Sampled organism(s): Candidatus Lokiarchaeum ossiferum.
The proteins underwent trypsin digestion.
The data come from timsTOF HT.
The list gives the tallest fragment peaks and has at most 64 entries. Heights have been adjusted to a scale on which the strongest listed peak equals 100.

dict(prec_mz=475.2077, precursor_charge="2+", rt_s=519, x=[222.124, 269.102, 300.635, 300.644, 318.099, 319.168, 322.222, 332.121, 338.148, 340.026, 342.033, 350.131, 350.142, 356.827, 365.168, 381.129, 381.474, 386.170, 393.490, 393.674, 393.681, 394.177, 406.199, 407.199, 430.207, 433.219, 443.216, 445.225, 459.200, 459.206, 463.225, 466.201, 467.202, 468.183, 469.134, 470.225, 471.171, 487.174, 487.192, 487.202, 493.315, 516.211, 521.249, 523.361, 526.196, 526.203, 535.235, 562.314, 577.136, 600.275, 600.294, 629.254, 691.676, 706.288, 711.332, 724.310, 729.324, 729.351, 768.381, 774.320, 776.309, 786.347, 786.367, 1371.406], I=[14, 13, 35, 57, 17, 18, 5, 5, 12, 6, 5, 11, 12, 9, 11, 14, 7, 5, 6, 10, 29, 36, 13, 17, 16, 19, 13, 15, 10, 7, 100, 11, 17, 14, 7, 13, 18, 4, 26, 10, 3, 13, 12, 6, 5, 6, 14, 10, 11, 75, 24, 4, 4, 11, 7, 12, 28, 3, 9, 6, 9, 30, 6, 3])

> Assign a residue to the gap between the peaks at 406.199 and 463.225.
The peaks are 57.026 apart, matching glycine (G) with residue mass 57.021.

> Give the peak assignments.
| m/z | ion |
|---|---|
| 319.168 | y3 +GSR |
| 406.199 | y4 +S |
| 463.225 | y5 +G |
| 600.294 | y6 +H |
| 300.644 | y6++ |
| 729.324 | y7 +Q[+0.9840] |
| 365.168 | y7++ |
| 786.347 | y8 +G |
| 393.681 | y8++ |
| 350.131 | b3 +YGQ[+0.9840] |
| 487.192 | b4 +H |
| 332.121 | b3-H2O |
| 526.203 | b5-H2O |
| 459.200 | a4 |
| 466.201 | parent-H2O++ |

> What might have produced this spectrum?
YGQ[+0.9840]HGSGSR, 99%

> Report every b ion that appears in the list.
b3 and b4.